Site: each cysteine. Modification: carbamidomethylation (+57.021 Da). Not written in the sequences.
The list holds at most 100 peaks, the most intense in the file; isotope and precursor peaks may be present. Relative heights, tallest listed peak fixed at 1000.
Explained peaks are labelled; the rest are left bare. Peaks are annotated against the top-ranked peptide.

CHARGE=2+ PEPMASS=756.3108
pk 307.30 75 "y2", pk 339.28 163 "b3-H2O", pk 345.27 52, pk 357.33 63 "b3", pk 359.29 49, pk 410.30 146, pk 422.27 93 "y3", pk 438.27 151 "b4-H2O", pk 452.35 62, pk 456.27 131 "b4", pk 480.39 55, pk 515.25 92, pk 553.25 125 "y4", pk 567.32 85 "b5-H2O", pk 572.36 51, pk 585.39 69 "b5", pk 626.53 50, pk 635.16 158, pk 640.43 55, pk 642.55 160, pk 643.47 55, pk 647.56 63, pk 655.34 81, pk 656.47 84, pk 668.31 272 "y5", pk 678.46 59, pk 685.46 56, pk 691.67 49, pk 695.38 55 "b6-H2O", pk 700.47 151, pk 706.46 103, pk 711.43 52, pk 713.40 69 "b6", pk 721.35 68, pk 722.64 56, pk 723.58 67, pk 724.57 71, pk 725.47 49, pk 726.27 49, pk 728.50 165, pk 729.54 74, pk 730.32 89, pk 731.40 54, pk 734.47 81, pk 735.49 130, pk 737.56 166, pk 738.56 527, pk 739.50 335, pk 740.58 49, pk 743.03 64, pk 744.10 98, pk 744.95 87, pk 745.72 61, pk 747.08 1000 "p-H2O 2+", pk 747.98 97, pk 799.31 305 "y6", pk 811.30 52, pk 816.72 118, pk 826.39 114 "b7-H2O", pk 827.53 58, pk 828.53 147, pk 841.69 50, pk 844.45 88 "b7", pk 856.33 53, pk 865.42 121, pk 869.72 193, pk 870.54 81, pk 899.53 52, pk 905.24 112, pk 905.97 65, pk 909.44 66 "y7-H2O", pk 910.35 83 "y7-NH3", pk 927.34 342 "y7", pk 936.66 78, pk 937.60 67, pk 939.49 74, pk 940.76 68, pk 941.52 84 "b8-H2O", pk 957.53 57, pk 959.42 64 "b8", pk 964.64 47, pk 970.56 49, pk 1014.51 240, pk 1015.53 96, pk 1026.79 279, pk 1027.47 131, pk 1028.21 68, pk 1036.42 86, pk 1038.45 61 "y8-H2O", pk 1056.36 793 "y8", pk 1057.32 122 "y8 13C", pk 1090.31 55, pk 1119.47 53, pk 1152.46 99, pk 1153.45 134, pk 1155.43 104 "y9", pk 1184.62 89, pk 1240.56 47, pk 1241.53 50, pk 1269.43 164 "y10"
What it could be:
- EINVEQMDMDCK (high)
Elemental formula: C59H98N16O24S3 | Theoretical neutral mass: 1510.6102 Da | Neutral mass: 1510.607 Da

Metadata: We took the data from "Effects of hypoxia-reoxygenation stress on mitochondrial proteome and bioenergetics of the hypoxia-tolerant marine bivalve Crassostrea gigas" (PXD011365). The sample comes from Magallana gigas. The sample: material: gill mitochondria; extract: phosphoprotein-enriched mitochondrial proteins. Proteolytic enzyme: trypsin. Fragment m/z values are accurate only to about 0.5.